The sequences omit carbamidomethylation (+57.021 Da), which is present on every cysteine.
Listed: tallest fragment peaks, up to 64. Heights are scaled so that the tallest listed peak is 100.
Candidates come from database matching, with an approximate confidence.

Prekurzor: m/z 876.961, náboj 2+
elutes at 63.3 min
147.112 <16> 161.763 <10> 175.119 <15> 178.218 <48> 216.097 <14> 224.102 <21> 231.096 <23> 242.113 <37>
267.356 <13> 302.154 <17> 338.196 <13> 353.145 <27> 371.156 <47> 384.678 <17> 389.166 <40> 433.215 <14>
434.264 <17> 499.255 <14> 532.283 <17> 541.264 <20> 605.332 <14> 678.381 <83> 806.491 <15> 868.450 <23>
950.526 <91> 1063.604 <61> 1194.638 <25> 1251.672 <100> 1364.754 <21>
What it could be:
1. GTTEIGMIGSKPFSTVK 99%
Modified residues: none; Molecular formula: C77H129N19O25S; Intensity explained: 68%; Bond coverage: 7 of 16; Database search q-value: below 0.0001; Precursor neutral mass: 1751.907 Da
Identified fragments:
1251.672,y12
950.526,y9
678.381,y6
1063.604,y10
371.156,b4-18
389.166,b4
242.113,b3-18
868.450,precursor-17^2
231.096,int TE
1364.754,y13
541.264,b6-18
434.264,y4
302.154,int IGM
147.112,y1

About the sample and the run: Sample origin: Homo sapiens. The sample: material: retinal pigment epithelium, organelle-enriched fraction; clinical group: no AMD (Minnesota Grading System stage 1). Proteins were digested with trypsin. Acquisition instrument: Orbitrap Fusion Lumos.